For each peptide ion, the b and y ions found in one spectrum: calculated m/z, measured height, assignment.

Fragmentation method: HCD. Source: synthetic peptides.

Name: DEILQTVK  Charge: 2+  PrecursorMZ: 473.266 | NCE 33
147.113 → 100 (y1)
245.077 → 90 (b2)
246.181 → 17 (y2)
347.229 → 44 (y3)
358.161 → 18 (b3)
475.287 → 24 (y4)
588.372 → 85 (y5)
701.456 → 74 (y6)

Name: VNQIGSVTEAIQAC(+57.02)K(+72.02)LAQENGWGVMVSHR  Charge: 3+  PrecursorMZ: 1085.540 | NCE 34
175.119 → 59 (y1)
214.119 → 67 (b2)
312.178 → 22 (y2)
342.177 → 100 (b3)
393.208 → 21 (y7(2+))
399.210 → 63 (y3)
455.261 → 12 (b4)
498.278 → 33 (y4)
629.319 → 53 (y5)
785.409 → 63 (y7)
792.391 → 9 (y14(2+))
971.488 → 19 (y8)
1028.509 → 36 (y9)
1057.033 → 36 (b19(2+))
1142.552 → 64 (y10)
1271.595 → 48 (y11)
1399.654 → 49 (y12)
1470.691 → 77 (y13)
1583.775 → 34 (y14)
1783.891 → 11 (y15)

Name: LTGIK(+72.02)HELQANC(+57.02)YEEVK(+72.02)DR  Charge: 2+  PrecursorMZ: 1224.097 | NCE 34
175.119 → 84 (y1)
215.139 → 18 (b2)
272.160 → 52 (b3)
290.146 → 15 (y2)
385.245 → 35 (b4)
490.262 → 46 (y3)
585.361 → 21 (b5)
589.330 → 59 (y4)
718.373 → 45 (y5)
722.420 → 78 (b6)
847.416 → 30 (y6)
851.462 → 100 (b7)
964.546 → 46 (b8)
1010.479 → 33 (y7)
1092.605 → 34 (b9)
1137.041 → 7 (b18(2+))
1163.642 → 19 (b10)

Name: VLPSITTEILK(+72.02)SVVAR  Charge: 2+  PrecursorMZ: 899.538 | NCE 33
175.119 → 22 (y1)
213.160 → 12 (b2)
246.156 → 14 (y2)
345.224 → 13 (y3)
397.245 → 5 (b4)
444.293 → 7 (y4)
531.325 → 41 (y5)
611.376 → 3 (b6)
731.441 → 35 (y6)
793.462 → 16 (y14(2+))
812.482 → 4 (b15(2+))
841.467 → 3 (b8)
844.525 → 49 (y7)
850.004 → 3 (y15(2+))
957.609 → 46 (y8)
1086.652 → 39 (y9)
1187.699 → 55 (y10)
1288.747 → 100 (y11)
1401.831 → 15 (y12)
1488.863 → 22 (y13)
1585.916 → 35 (y14)

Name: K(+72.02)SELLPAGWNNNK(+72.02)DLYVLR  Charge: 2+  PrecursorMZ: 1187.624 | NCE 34
175.119 → 28 (y1)
288.155 → 28 (b2)
288.203 → 12 (y2)
387.271 → 10 (y3)
417.198 → 74 (b3)
530.282 → 31 (b4)
550.335 → 14 (y4)
643.366 → 5 (b5)
663.419 → 35 (y5)
778.446 → 6 (y6)
866.444 → 8 (y14(2+))
978.562 → 5 (y7)
1092.605 → 6 (y8)
1206.648 → 11 (y9)
1320.691 → 22 (y10)
1506.770 → 6 (y11)
1563.791 → 17 (y12)
1634.828 → 8 (y13)
1731.881 → 100 (y14)
1844.965 → 7 (y15)

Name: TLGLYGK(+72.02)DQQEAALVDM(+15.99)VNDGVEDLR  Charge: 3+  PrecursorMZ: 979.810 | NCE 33
175.119 → 22 (y1)
215.139 → 21 (b2)
272.160 → 31 (b3)
288.203 → 98 (y2)
385.245 → 15 (b4)
403.226 → 17 (b7(2+))
403.230 → 17 (y3)
524.769 → 4 (b9(2+))
532.273 → 23 (y4)
548.308 → 18 (b5)
588.798 → 17 (b10(2+))
605.329 → 3 (b6)
631.341 → 7 (y5)
653.320 → 53 (b11(2+))
688.362 → 78 (y6)
688.838 → 21 (b12(2+))
724.357 → 11 (b13(2+))
803.389 → 26 (y7)
805.445 → 15 (b7)
917.432 → 100 (y8)
920.472 → 10 (b8)
1016.501 → 45 (y9)
1048.531 → 14 (b9)
1163.536 → 25 (y10)
1176.589 → 12 (b10)
1278.563 → 64 (y11)
1305.632 → 12 (b11)
1376.669 → 6 (b12)
1377.631 → 29 (y12)
1447.706 → 17 (b13)
1490.716 → 10 (y13)
1561.753 → 6 (y14)
1632.790 → 4 (y15)

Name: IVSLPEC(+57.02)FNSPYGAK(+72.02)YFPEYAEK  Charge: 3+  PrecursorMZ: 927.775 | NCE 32
147.113 → 12 (y1)
213.160 → 36 (b2)
276.155 → 4 (y2)
300.192 → 36 (b3)
347.193 → 17 (y3)
368.679 → 1 (y6(2+))
413.276 → 3 (b4)
510.256 → 25 (y4)
510.329 → 1 (b5)
623.803 → 5 (y9(2+))
639.298 → 15 (y5)
639.371 → 1 (b6)
736.351 → 100 (y6)
769.364 → 7 (y12(2+))
817.891 → 16 (y13(2+))
861.406 → 4 (y14(2+))
883.420 → 53 (y7)
1046.483 → 41 (y8)
1071.978 → 2 (y17(2+))
1185.025 → 1 (y19(2+))
1246.599 → 11 (y9)
1317.636 → 5 (y10)
1374.658 → 16 (y11)
1537.721 → 4 (y12)
1634.774 → 9 (y13)
1721.806 → 1 (y14)

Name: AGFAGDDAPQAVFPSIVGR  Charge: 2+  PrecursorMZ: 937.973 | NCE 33
129.066 → 1 (b2)
175.119 → 17 (y1)
232.140 → 6 (y2)
276.134 → 17 (b3)
331.209 → 9 (y3)
347.171 → 5 (b4)
404.193 → 2 (b5)
444.293 → 2 (y4)
473.279 → 3 (y9(2+))
519.220 → 6 (b6)
531.325 → 3 (y5)
585.835 → 4 (y11(2+))
628.378 → 38 (y6)
634.247 → 4 (b7)
705.284 → 5 (b8)
775.446 → 37 (y7)
874.515 → 11 (y8)
945.552 → 15 (y9)
1001.432 → 2 (b11)
1073.610 → 6 (y10)
1170.663 → 100 (y11)
1241.700 → 17 (y12)
1356.727 → 11 (y13)
1471.754 → 5 (y14)
1528.775 → 10 (y15)
1599.812 → 2 (y16)

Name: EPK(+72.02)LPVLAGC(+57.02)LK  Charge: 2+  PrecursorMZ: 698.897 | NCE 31
147.113 → 100 (y1)
227.103 → 34 (b2)
260.197 → 18 (y2)
420.228 → 14 (y3)
427.219 → 63 (b3)
477.249 → 8 (y4)
485.791 → 6 (y9(2+))
540.303 → 12 (b4)
548.286 → 9 (y5)
661.370 → 9 (y6)
760.439 → 3 (y7)
1250.681 → 2 (b11)